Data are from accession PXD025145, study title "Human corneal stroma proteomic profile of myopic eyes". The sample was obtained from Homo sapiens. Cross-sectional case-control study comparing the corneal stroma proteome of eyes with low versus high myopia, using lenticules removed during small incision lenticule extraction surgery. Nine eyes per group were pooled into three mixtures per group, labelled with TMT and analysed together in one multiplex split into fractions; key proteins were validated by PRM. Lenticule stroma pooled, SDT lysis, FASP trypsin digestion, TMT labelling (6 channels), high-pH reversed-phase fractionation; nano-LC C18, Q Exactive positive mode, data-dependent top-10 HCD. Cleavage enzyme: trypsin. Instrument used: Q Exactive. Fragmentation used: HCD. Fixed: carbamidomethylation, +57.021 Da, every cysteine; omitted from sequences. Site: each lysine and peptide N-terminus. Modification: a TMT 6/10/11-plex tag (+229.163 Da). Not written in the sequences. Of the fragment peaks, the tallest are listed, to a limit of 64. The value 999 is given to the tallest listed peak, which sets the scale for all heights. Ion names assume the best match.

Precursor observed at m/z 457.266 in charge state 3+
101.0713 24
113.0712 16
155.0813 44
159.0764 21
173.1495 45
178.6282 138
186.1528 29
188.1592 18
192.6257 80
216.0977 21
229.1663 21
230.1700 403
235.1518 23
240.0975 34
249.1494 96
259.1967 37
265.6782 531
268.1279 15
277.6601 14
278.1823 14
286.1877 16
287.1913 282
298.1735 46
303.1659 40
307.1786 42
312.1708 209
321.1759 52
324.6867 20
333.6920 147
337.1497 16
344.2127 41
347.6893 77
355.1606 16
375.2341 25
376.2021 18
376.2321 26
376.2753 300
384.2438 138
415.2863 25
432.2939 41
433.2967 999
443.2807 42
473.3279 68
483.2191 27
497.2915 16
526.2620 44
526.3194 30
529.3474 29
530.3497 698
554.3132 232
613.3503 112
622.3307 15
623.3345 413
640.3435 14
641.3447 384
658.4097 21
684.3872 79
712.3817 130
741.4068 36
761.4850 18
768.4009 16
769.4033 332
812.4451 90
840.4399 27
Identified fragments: 155.0813 int PG; 159.0764 int SA; 216.0977 int GSA; 230.1700 cleaved tag; 259.1967 a1; 265.6782 y3^2; 268.1279 int PP[Oxidation]G; 287.1913 b1; 355.1606 int PP[Oxidation]GS; 376.2753 y1; 384.2438 b2; 415.2863 y2-H2O; 433.2967 y2; 483.2191 int PP[Oxidation]GSAG; 497.2915 b3; 526.3194 a4; 530.3497 y3; 554.3132 b4; 613.3503 a5; 623.3345 b5-H2O; 641.3447 b5; 658.4097 y5; 684.3872 a6; 712.3817 b6; 741.4068 a7; 769.4033 b7; 812.4451 a8; 840.4399 b8
Peptide candidates:
1) GPP[Oxidation]GSAGAPGK - high
Modified residues: oxidation on P3
Molecular formula: C54[13C]8H102N14[15N]2O18
Calculated mass: 1368.7767 Da
Intensity explained: 77%
From protein: Collagen alpha-1(I) chain (COL1A1, P02452)
Species: Homo sapiens
Neutral mass: 1368.776 Da
Residues the ladder does not order: none